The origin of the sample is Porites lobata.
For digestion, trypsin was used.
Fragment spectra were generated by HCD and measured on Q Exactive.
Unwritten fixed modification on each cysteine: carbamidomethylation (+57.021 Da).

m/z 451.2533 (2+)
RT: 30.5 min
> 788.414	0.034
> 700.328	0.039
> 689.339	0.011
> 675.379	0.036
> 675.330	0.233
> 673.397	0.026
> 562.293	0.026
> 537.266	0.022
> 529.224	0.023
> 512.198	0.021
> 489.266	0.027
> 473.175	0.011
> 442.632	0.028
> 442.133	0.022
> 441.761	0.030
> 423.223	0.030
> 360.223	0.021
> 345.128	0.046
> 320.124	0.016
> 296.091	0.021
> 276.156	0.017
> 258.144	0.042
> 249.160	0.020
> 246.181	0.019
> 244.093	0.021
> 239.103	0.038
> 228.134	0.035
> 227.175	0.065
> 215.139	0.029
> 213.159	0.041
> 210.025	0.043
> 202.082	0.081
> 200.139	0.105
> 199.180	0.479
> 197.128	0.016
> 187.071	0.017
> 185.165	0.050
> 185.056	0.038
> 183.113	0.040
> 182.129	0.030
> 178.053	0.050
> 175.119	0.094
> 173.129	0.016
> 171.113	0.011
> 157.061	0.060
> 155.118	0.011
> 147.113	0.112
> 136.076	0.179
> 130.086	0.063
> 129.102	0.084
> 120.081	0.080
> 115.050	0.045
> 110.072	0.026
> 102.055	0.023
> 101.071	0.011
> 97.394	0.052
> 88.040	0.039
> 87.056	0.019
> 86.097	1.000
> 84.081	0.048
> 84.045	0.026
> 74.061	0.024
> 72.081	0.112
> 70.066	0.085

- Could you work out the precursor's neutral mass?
  900.492 Da, the result of (m/z minus 1.00728) times 2.

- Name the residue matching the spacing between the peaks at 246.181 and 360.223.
  Taking the difference yields 114.042, in agreement with asparagine (N), residue mass 114.043.

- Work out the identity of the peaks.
  72.081 imm. V | 84.045 imm. E-18 | 84.081 imm. K-17 | 86.097 imm. L/I | 87.056 imm. N | 102.055 imm. E | 129.102 y1-18 | 130.086 y1-17 | 147.113 y1 | 171.113 internal IG | 187.071 internal GE | 199.180 a2 | 227.175 b2 | 244.093 internal EN | 246.181 y2 | 360.223 y3 | 489.266 y4 | 675.330 y6 | 788.414 y7

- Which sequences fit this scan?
  LIGEENVK 99%

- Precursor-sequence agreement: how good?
  The expected m/z is 451.2531, making the error +0.4 ppm.

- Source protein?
  Uncharacterized protein (PLOB_00035132, A0ABN8P306), residues 18 to 25.